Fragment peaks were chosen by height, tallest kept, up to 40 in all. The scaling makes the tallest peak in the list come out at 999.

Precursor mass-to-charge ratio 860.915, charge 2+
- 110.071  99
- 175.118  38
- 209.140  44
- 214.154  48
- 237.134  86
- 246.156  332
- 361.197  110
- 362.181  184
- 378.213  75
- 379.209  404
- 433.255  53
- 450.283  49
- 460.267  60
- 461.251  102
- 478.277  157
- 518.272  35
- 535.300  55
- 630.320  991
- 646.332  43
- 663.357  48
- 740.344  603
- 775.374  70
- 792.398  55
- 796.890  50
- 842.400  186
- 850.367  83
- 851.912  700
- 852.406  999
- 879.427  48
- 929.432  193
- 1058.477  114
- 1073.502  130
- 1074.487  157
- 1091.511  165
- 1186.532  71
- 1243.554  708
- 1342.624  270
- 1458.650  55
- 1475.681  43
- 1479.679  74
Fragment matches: 110.071 [Imm-H], 175.118 [y1], 209.140 [int. HV-28], 214.154 [a2], 237.134 [int. HV], 246.156 [y2], 361.197 [b3-18], 362.181 [b3-17], 379.209 [b3], 450.283 [a4], 460.267 [b4-18], 461.251 [b4-17], 478.277 [b4], 518.272 [b5-17], 535.300 [b5], 630.320 [y6], 646.332 [b6-17], 663.357 [b6], 740.344 [y14^2], 775.374 [b7-17], 792.398 [b7], 796.890 [y15^2], 842.400 [y8], 851.912 [precursor-18^2], 852.406 [precursor-17^2], 879.427 [b8], 929.432 [y9], 1058.477 [y10], 1073.502 [b10-18], 1074.487 [b10-17], 1091.511 [b10], 1186.532 [y11], 1243.554 [y12], 1342.624 [y13], 1458.650 [b14-17], 1475.681 [b14], 1479.679 [y14]
Leading candidate: QIHVGQESPDPATDAR, high, 99%
Backbone bonds with an ion: 11 of 15
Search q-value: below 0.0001
Protein match: O-acetylhomoserine/O-acetylserine sulfhydrylase (Amuc_2013, B2UP52)
Location: 11-26
Organism: Akkermansia muciniphila
Residues the ladder does not order: P9-D10, P11-D14

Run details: Sample species: Akkermansia muciniphila ATCC BAA-835. Conditions of this sample: strain: MucT (ATCC BAA-835); material: cells; medium: basal medium; treatment: vehicle control; time: 12 h. Peptides were produced with trypsin as the protease. Fragment spectra were generated by HCD and measured on Orbitrap Exploris 480.